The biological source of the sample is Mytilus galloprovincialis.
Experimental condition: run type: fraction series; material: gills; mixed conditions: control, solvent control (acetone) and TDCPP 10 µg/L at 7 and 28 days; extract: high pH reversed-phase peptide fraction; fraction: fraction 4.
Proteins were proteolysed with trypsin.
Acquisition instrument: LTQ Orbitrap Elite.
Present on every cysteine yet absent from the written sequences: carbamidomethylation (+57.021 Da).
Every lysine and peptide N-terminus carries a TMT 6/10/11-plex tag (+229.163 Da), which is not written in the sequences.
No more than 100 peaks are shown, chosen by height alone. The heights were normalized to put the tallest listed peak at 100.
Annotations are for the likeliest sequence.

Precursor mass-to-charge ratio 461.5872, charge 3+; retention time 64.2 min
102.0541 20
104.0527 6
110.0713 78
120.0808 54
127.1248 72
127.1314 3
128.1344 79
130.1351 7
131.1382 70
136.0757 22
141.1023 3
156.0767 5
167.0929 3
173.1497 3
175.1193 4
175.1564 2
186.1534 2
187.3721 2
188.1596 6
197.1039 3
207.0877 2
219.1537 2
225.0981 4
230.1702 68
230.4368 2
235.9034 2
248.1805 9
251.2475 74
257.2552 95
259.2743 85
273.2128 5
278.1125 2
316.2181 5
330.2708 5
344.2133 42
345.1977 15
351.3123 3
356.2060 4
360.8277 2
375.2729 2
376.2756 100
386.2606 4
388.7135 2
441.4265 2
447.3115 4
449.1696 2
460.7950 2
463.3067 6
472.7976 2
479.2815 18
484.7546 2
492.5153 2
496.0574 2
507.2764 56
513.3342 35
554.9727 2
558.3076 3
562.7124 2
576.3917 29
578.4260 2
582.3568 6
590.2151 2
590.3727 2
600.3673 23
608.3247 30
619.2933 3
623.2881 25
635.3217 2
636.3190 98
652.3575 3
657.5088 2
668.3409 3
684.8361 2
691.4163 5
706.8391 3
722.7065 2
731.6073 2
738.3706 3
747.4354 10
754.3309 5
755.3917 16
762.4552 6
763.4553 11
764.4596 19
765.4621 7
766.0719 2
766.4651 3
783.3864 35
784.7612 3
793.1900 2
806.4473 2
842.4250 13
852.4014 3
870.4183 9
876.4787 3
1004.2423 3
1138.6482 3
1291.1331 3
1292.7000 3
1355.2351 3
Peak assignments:
- 102.0541: E immonium
- 110.0713: H immonium
- 120.0808: F immonium
- 127.1248: reporter
- 127.1314: reporter
- 128.1344: reporter
- 130.1351: reporter
- 131.1382: reporter
- 136.0757: Y immonium
- 197.1039: int SH-CO
- 207.0877: int SH-H2O
- 225.0981: int SH
- 230.1702: whole tag
- 316.2181: a1
- 344.2133: b1
- 376.2756: y1
- 479.2815: a2
- 507.2764: b2
- 513.3342: y2
- 582.3568: y3-H2O
- 600.3673: y3
- 608.3247: a3
- 619.2933: b3-NH3
- 636.3190: b3
- 747.4354: y4
- 755.3917: a4
- 783.3864: b4
- 842.4250: a5
- 852.4014: b5-H2O
- 870.4183: b5
- 876.4787: y5
Interpretation: NYEFSHK (high, 99%)
Molecular formula: C58[13C]8H97N13[15N]2O17; Theoretical neutral mass: 1381.7396 Da; Share of listed intensity explained: 64%; Species: Mytilus galloprovincialis; Measured neutral mass: 1381.740 Da; Order taken from the database: none